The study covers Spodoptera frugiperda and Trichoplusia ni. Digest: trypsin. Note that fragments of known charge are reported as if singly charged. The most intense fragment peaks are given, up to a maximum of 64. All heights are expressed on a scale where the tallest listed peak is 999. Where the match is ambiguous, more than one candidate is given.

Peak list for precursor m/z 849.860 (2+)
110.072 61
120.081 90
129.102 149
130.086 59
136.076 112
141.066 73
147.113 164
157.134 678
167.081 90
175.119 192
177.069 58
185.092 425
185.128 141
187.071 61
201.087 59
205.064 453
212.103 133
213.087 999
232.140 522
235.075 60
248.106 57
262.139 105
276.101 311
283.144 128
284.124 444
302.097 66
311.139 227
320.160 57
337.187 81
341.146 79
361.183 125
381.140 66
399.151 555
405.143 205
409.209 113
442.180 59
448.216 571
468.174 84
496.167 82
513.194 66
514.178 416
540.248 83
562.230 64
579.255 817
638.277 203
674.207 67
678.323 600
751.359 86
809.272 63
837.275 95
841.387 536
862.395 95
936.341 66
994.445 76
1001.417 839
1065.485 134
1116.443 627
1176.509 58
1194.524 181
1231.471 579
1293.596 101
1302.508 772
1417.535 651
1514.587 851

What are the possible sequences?
ALPDADDC[+57.0215]YVMSEGR [99%]

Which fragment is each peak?
213.087 internal-PD | 1514.587 y13 | 1001.417 y8 | 579.255 y5 | 1302.508 y11 | 157.134 a2 | 1417.535 y12 | 1116.443 y9 | 678.323 y6 | 1231.471 y10 | 448.216 y4 | 399.151 internal-PDAD | 841.387 y7 | 232.140 y2 | 284.124 internal-PDA | 185.092 internal-PD-CO | 514.178 internal-PDADD | 405.143 internal-MSEG | 175.119 y1 | 185.128 b2 | 361.183 y3 | 136.076 immonium Y | 674.207 internal-PDADDC[+57.0215] | 302.097 internal-DAD | 562.230 y5-NH3 | 187.071 internal-DA

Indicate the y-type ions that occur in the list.
y1, y2, y3, y4, y5, y6, y7, y8, y9, y10, y11, y12 and y13.

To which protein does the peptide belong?
non-specific protein-tyrosine kinase (SFRICE_008942, A0A2H1VLU4, Spodoptera frugiperda), residues 263 to 277; number of other genes with the same peptide: 2.

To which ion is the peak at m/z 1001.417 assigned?
m/z 1001.417 = y8; the last 8 residues (CYVMSEGR), charge 1+.

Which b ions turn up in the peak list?
b2.